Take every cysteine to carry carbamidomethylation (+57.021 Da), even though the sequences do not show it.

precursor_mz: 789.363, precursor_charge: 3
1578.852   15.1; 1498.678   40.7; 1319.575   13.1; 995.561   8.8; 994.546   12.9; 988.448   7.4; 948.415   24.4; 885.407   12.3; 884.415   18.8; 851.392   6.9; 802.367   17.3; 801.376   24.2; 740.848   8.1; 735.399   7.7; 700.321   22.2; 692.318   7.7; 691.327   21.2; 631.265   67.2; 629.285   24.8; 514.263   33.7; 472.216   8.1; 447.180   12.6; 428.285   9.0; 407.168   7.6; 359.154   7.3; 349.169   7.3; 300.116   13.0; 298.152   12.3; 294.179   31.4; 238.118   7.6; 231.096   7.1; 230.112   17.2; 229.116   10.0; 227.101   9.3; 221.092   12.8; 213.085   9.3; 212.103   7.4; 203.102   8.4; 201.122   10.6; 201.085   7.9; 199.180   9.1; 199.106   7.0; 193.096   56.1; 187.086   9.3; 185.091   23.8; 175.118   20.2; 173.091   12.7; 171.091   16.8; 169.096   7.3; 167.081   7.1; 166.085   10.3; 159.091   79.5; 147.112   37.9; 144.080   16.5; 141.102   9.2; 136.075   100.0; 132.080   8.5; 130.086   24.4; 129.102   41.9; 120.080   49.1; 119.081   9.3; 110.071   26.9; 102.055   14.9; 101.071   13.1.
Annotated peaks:
immonium Q	101.071
immonium E	102.055
immonium F	120.080
y1-H2O	129.102
y1-NH3	130.086
immonium Y	136.075
y1	147.112
immonium W	159.091
internal-AT	173.091
internal-TT-H2O	185.091
a2	193.096
internal-PE-CO	199.106
internal-EA	201.085
internal-EV-CO	201.122
internal-TT	203.102
internal-TE-H2O	213.085
b2	221.092
internal-PE	227.101
internal-EV	229.116
internal-TE	231.096
y2	294.179
b3	407.168
y4	514.263
y5	629.285
b5	691.327
y6	700.321
y7	801.376
y8-CH4SO	884.415
y8	948.415
b8	988.448
b11	1319.575
Sequence: GYWQRPEATTEVM(+15.99)TADGYFK, 99%
Elemental formula: C106H152N26O34S
Theoretical neutral mass: 2365.0685 Da
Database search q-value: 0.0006
Neutral mass: 2365.067 Da

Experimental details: Enzyme used for proteolysis: trypsin. Mass spectrometer used: Q Exactive. Fragment peaks have been charge-reduced to 1+ wherever their charge could be determined.